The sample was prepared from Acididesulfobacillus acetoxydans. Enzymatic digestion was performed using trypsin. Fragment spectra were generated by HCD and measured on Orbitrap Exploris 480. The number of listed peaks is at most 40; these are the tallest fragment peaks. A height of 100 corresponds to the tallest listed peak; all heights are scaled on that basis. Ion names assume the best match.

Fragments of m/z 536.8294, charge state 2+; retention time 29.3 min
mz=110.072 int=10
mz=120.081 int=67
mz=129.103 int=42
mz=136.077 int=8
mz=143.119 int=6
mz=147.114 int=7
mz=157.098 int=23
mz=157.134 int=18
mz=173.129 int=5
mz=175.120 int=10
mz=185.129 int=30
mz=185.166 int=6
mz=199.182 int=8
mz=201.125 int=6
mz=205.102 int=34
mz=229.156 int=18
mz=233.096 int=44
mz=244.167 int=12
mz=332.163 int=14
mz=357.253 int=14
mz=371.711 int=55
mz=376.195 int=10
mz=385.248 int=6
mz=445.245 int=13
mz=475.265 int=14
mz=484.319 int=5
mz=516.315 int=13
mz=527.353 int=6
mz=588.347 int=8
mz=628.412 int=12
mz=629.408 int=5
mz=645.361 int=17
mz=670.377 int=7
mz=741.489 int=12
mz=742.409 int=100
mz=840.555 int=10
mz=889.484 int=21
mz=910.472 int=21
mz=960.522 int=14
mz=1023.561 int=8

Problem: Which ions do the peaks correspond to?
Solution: y2 229.16 | y3 357.25 | y5 527.35 | y6 628.41 | y7 741.49 | y8 840.56 | b2 233.10 | b3 332.16 | b4 445.25 | a2 205.10 | internal-LTGL 385.25

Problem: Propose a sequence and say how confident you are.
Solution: TMVLTGLKPL
Assignment confidence: confident
Could also be: none

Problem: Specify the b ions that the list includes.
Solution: b2, b3 and b4.

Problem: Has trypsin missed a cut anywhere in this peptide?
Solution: Missed sites: 0.

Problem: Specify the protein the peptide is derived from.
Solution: Oligopeptidase F (DEACI_1797, A0A8S0WN92), residues 324 to 333.